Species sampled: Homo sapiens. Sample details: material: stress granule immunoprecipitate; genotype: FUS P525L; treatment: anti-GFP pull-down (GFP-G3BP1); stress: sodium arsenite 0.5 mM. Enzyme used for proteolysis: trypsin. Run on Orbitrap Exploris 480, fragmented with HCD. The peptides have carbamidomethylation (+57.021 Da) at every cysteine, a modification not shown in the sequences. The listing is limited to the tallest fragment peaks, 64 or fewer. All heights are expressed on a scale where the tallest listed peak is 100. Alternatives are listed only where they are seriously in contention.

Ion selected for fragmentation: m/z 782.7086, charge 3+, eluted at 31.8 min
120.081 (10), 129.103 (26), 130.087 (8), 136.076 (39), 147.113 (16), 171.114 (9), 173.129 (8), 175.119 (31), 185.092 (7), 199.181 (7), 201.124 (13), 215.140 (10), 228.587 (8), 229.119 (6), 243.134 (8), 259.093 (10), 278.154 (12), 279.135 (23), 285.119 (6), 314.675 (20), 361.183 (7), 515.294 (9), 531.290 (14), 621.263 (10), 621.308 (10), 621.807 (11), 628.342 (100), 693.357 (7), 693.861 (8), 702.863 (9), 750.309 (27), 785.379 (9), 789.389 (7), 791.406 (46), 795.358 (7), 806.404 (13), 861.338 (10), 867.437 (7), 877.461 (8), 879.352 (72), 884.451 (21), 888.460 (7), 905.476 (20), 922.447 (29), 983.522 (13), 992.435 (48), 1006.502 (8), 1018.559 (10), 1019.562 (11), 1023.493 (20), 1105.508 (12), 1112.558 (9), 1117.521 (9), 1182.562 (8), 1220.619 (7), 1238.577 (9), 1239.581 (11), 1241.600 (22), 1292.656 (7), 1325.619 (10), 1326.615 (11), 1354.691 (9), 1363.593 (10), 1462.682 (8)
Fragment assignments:
147.113	y1 +K
278.154	y2 +M
621.263	y5 +NND
750.309	y6 +E
879.352	y7 +E
992.435	y8 +I
1105.508	y9 +L
1363.593	y11 +EE
1462.682	y12 +V
171.114	b2 +IG
785.379	b7
884.451	b8 +V
983.522	b9 +V
1112.558	b10 +E
1241.600	b11 +E
621.308	b11++
1354.691	b12 +L
129.103	y1-H2O
130.087	y1-NH3
861.338	y7-H2O
867.437	b8-NH3
621.807	b11++ iso1
Best hit: IGEENNKVVEELIEENNDMK (0.99)
Mods: none | Elemental formula: C97H160N26O39S | Precursor mass error: -0.7 ppm | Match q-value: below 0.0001 | Protein: Centrosomal protein of 152 kDa (CEP152, O94986) | Residues: 1210-1229 | Measured neutral mass: 2345.104 Da